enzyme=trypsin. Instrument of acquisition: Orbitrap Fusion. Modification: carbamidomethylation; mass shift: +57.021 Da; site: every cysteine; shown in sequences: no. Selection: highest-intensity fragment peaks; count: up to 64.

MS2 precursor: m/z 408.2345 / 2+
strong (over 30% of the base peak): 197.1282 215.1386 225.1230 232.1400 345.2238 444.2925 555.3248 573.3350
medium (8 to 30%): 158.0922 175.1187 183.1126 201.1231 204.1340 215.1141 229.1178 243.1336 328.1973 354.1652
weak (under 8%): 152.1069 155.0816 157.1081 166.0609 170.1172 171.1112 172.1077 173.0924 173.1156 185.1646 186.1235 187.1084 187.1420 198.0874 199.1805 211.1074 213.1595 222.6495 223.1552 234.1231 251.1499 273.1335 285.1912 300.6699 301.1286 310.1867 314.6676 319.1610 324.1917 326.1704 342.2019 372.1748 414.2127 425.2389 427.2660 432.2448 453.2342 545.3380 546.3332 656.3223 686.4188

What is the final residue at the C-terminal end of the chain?
The residue is arginine (R).

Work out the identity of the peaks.
y1-H2O: 157.1081
y1-NH3: 158.0922
int(LG): 171.1112
y1: 175.1187
int(VL-CO): 185.1646
int(EV-CO): 201.1231
int(EV-H2O): 211.1074
int(VL): 213.1595
y2-NH3: 215.1141
a2: 215.1386
y4++: 222.6495
b2-H2O: 225.1230
int(EV): 229.1178
y2: 232.1400
b2: 243.1336
int(LEV-H2O): 324.1917
y3-NH3: 328.1973
int(LEV): 342.2019
y3: 345.2238
b3-H2O: 354.1652
b3: 372.1748
y4-NH3: 427.2660
y4: 444.2925
b4-H2O: 453.2342
y5-H2O: 555.3248
y5: 573.3350
y6: 686.4188

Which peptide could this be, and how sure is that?
ELEVLGR
Assignment confidence: 0.99
Close rivals: -

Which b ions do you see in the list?
b2 and b3.

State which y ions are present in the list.
y1, y2, y3, y4, y5 and y6.

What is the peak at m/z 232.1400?
m/z: 232.1400 | Ion: y2 | Description: the last 2 residues (GR), charge 1+

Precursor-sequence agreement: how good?
With a calculated m/z of 408.2347, the error comes to -0.5 ppm.